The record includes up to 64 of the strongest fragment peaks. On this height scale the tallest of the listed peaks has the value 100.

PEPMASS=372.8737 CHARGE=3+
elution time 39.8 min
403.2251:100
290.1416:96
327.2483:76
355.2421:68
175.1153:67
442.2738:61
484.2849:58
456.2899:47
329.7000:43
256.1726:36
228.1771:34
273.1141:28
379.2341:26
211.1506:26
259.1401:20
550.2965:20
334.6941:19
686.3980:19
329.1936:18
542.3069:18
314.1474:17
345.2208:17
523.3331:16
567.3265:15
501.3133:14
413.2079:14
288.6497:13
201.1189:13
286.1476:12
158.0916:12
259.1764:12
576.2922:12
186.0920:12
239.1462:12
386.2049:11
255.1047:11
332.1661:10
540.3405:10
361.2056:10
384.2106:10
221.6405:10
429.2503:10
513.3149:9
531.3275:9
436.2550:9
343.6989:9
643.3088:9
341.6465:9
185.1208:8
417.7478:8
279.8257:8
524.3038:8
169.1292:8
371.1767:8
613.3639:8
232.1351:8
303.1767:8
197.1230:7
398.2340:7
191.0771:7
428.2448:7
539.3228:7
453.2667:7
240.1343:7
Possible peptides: {"RVVET[Dehydrated]FIDR": "high, 90%"}
Molecular formula: C50H81N15O14; Precursor mass error: -8.5 ppm; Protein: Major capsid protein (gp32, A9J7B7); Location: 178-186; Protein's organism: Pseudomonas phage; Observed mass: 1115.599 Da
Interpreted peaks: y3 (403.2251), y2 (290.1416), a3 (327.2483), b3 (355.2421), y1 (175.1153), b4 (484.2849), a4 (456.2899), b2 (256.1726), a2 (228.1771), y2-NH3 (273.1141), y4 (550.2965), b5 (567.3265), y1-NH3 (158.0916), b2-NH3 (239.1462), y3-NH3 (386.2049), a5 (539.3228)

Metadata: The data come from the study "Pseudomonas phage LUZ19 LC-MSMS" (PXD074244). Sample organism: Pseudomonas phage LUZ19. The sample was digested using trypsin. Recorded on impact II.